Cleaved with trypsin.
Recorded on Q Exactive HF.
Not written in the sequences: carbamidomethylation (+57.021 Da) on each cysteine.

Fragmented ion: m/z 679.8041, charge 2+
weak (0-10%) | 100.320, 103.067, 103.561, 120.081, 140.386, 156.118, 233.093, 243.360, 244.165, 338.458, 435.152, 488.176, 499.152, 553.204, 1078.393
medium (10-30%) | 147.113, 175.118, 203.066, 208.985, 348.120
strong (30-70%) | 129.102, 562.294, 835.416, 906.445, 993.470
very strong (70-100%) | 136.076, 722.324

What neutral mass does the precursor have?
Mass (neutral) 1357.594 Da, computed as (m/z − 1.00728) × 2.

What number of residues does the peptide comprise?
12 residues long.

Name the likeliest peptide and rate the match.
1) DSYSAICSTAQR (high)

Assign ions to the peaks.
136.076,Y immonium
175.118,y1
203.066,b2
348.120,b3-H2O
435.152,b4-H2O
562.294,y5
722.324,y6
835.416,y7
906.445,y8
993.470,y9

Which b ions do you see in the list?
b2.

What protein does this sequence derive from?
Nesprin-1 (SYNE1, Q8NF91), residues 4015 to 4026.

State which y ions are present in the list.
y1, y5, y6, y7, y8 and y9.